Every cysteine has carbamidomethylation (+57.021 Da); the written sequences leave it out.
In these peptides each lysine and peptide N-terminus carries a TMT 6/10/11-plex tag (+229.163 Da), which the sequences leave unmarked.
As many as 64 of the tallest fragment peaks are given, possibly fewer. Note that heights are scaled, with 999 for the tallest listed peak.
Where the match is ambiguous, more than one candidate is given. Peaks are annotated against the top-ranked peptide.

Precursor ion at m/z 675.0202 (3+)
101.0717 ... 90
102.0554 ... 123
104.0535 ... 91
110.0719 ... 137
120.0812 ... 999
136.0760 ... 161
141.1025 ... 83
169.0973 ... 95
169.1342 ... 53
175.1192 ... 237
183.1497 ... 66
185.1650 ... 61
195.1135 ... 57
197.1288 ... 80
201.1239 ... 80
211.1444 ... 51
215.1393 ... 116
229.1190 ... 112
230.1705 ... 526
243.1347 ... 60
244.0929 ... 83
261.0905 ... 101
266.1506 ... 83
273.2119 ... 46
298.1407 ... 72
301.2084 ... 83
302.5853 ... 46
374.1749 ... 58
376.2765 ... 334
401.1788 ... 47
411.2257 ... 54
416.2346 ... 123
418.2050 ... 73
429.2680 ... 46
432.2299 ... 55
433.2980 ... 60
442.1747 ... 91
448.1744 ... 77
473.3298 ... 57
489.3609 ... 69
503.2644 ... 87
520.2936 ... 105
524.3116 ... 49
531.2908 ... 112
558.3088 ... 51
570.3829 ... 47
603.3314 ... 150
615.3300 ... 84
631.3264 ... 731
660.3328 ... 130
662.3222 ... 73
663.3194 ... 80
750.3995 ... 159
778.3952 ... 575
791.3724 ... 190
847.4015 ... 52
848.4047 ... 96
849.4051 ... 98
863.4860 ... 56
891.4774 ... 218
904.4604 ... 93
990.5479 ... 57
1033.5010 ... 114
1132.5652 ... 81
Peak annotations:
mz,ion
175.1192,y1
418.2050,y3
531.2908,y4
266.1506,y4++
660.3328,y5
791.3724,y6
904.4604,y7
1033.5010,y8
1132.5652,y9
301.2084,b1
416.2346,b2
503.2644,b3
631.3264,b4
778.3952,b5
891.4774,b6
990.5479,b7
401.1788,y3-NH3
273.2119,a1
603.3314,a4
750.3995,a5
863.4860,a6
201.1239,internal VE-CO
215.1393,internal EI-CO
229.1190,internal VE
243.1347,internal EI
244.0929,internal NE
261.0905,internal ME
374.1749,internal EIM
101.0717,immonium Q
102.0554,immonium E
104.0535,immonium M
120.0812,immonium F
230.1705,intact tag
Top candidate: ADSQFLVEIMEINER
Estimated probability: 99%
Other contenders: none in contention
Elemental formula: C85[13C]4H144N21[15N]O29S; Calculated monoisotopic mass: 2022.0295 Da; Error: +4.6 ppm; Explained intensity: 70%; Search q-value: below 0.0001; From protein: Iron-sulfur cluster co-chaperone protein HscB (Hscb, Q8K3A0); Protein's organism: Mus musculus; Order not fixed by the main ion series: N13-E14

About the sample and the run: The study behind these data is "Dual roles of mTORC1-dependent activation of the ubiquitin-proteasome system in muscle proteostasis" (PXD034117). Species of origin: Mus musculus. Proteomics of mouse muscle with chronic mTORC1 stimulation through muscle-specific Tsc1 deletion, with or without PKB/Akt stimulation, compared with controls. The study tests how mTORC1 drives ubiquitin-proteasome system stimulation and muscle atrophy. Experimental condition: material: skeletal muscle. Digestion enzyme: trypsin. Instrument of acquisition: Q Exactive HF.